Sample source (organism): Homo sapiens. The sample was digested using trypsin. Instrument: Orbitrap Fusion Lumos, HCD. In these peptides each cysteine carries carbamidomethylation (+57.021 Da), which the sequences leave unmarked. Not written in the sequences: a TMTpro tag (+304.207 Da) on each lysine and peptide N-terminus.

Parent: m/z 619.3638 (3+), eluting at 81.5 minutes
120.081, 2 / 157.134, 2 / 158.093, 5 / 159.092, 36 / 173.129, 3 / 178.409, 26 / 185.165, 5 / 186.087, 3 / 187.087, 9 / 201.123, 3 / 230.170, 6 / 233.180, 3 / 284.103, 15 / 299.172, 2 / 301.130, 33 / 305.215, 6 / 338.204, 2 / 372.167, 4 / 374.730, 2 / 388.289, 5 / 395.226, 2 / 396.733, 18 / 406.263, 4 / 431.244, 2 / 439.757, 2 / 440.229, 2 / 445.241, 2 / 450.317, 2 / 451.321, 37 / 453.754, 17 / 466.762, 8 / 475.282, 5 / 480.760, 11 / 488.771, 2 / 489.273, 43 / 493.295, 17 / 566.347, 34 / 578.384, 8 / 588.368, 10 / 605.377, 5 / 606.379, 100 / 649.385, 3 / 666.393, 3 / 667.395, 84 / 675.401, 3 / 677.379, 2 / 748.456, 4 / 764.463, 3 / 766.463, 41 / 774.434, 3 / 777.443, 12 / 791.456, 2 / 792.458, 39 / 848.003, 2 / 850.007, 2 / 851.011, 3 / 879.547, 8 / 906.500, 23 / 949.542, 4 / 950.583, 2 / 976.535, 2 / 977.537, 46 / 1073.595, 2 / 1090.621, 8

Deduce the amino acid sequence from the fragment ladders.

Precursor neutral mass is 1855.070 Da (m/z 619.3638, charge state 3+).

The y ladder begins at 19.018 (water plus a proton) and is read from the C-terminus:
y1 451.321: +432.303 = K(+304.21)
y2 566.347: +115.026 = D
y3 667.395: +101.048 = T
y4 766.463: +99.068 = V
y5 879.547: +113.084 = L/I
y6 950.583: +71.036 = A
From the final y ion to the whole peptide (MH+): 905.49 = a gap, left open

b ions in order from the N-terminus, measured from a proton (1.007):
b1 406.263: +405.256 = T with the terminal +304.21
b2 493.295: +87.032 = S
b3 606.379: +113.084 = L/I
b4 792.458: +186.079 = W
b5 906.500: +114.042 = N
b6 977.537: +71.037 = A
b7 1090.621: +113.084 = L/I

Sequence matched: TSIWNALVTDK (theoretical mass 1855.070 Da). The mass differences alone cannot distinguish L from I.

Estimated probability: 99%
Peak identities:
606.379  b3
667.395  y3
977.537  b6
766.463  y4
792.458  b4
451.321  y1
159.092  immonium W
566.347  y2
301.130  int(WN)
906.500  b5
493.295  b2
588.368  b3-H2O
1090.621  b7
879.547  y5
578.384  a3
305.215  intact tag
475.282  b2-H2O
158.093  int(NA-CO)
372.167  int(WNA)
406.263  b1
748.456  y4-H2O
949.542  a6
186.087  int(NA)
649.385  y3-H2O
201.123  int(SI)
764.463  a4
173.129  int(SI-CO)
299.172  int(NAL)
1073.595  b7-NH3
950.583  y6
374.730  y4-H2O^2